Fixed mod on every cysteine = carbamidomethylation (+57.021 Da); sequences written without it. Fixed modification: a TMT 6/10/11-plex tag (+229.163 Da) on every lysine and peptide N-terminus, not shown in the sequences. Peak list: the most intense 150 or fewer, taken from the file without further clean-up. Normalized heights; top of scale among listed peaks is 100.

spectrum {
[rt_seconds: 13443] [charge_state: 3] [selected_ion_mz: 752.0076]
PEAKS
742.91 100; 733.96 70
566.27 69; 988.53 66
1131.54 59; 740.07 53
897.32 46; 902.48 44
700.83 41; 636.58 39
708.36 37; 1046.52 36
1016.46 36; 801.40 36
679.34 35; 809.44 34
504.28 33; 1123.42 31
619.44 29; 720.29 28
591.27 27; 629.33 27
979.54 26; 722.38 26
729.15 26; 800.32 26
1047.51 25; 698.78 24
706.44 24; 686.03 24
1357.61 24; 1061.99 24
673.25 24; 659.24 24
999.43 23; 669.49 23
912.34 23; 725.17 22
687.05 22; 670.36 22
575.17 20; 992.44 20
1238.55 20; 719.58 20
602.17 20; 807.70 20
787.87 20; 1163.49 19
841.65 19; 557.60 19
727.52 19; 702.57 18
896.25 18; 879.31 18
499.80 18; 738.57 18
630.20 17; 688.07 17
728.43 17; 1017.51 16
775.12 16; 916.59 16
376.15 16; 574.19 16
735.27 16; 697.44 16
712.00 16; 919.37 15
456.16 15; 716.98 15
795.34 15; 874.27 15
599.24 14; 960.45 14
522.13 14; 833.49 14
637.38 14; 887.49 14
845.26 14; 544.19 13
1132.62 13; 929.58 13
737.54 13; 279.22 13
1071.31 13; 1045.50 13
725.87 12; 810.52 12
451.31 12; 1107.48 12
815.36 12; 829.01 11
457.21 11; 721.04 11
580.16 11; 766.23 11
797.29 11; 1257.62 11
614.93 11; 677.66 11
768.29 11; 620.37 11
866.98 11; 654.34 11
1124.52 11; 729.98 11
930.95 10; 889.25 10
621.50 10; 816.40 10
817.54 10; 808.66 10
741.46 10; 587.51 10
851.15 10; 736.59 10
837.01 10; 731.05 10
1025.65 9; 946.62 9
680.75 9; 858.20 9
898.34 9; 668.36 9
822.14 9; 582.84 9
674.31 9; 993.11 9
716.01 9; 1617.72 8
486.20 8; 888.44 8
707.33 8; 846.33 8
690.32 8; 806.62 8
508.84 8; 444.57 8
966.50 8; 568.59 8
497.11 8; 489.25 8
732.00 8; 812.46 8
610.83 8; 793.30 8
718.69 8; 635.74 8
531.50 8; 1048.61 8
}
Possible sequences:
* WQEQSQDPEPYDAGDFL, probability 99%
PTMs: only the fixed ones
Molecular formula: C98[13C]4H141N22[15N]O35
Theoretical neutral mass: 2253.0065 Da
Explained intensity: 28%
Bond coverage: 14 of 16
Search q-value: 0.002
Protein's organism: Rattus norvegicus
Ion assignments:
- b7²⁺, 566.27
- b15²⁺, 988.53
- b7, 1131.54
- y8, 897.32
- b13²⁺, 902.48
- b6, 1016.46
- b4, 801.40
- b9²⁺, 679.34
- b11²⁺, 809.44
- y10, 1123.42
- y7, 800.32
- b9, 1357.61
- b16²⁺, 1061.99
- b3, 673.25
- b6-NH3, 999.43
- y11, 1238.55
- b6 M+1, 1017.51
- y3-H2O, 376.15
- y5, 522.13
- b2, 544.19
- b7 M+1, 1132.62
- y2, 279.22
- y4, 451.31
- b8²⁺, 614.93
- b12²⁺, 866.98
- y10 M+1, 1124.52
- b14²⁺, 930.95
- y8 M+1, 898.34
- b3 M+1, 674.31
- b11, 1617.72
- y11-H2O²⁺, 610.83

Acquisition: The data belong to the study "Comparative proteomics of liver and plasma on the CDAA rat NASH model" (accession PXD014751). Sample origin: Rattus norvegicus. The protease here was trypsin. The instrument in this experiment was Orbitrap Fusion Lumos; ions were fragmented by CID. Expect fragment mass errors of up to 0.5 m/z.